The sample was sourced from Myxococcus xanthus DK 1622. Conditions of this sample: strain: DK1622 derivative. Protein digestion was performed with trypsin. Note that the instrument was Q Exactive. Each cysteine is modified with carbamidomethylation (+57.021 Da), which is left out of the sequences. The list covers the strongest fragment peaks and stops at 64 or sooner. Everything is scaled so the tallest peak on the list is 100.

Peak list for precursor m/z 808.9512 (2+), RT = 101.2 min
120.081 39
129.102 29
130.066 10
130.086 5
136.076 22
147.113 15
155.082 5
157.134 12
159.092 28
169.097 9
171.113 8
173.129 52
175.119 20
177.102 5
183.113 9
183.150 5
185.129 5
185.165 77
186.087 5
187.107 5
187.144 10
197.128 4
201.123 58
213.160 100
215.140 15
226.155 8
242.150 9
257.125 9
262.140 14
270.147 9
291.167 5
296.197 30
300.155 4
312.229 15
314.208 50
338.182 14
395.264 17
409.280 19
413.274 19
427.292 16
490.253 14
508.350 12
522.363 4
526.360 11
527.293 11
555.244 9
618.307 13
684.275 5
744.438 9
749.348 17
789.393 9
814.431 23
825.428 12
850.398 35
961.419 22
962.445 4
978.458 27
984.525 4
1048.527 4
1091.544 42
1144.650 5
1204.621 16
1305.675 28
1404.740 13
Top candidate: VLVTLLQTMQDLDK
Posterior probability: 0.99
PTMs: none
Elemental formula: C71H125N17O23S
Intensity explained: 68%
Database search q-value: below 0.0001
Organism: Myxococcus xanthus
Precursor neutral mass: 1615.888 Da
Order not shown by the fragments: V1-L2, D11-L12
Matched peaks:
120.081 39 none
129.102 29 y1-H2O
130.066 10 none
130.086 5 y1-NH3
136.076 22 none
147.113 15 y1
155.082 5 none
157.134 12 none
159.092 28 none
169.097 9 none
171.113 8 none
173.129 52 int(VT-CO)
175.119 20 none
177.102 5 none
183.113 9 int(VT-H2O)
183.150 5 none
185.129 5 none
185.165 77 a2
186.087 5 none
187.107 5 none
187.144 10 int(TL-CO)
197.128 4 int(TL-H2O)
201.123 58 int(VT)
213.160 100 b2
215.140 15 int(TL)
226.155 8 none
242.150 9 int(LQ)
257.125 9 none
262.140 14 y2
270.147 9 none
291.167 5 none
296.197 30 int(LVT-H2O)
300.155 4 none
312.229 15 b3
314.208 50 int(LVT)
338.182 14 none
395.264 17 b4-H2O
409.280 19 none
413.274 19 b4
427.292 16 int(LVTL)
490.253 14 y4
508.350 12 b5-H2O
522.363 4 none
526.360 11 b5
527.293 11 none
555.244 9 none
618.307 13 y5
684.275 5 none
744.438 9 none
749.348 17 y6
789.393 9 none
814.431 23 none
825.428 12 none
850.398 35 y7
961.419 22 none
962.445 4 none
978.458 27 y8
984.525 4 none
1048.527 4 none
1091.544 42 y9
1144.650 5 none
1204.621 16 y10
1305.675 28 y11
1404.740 13 y12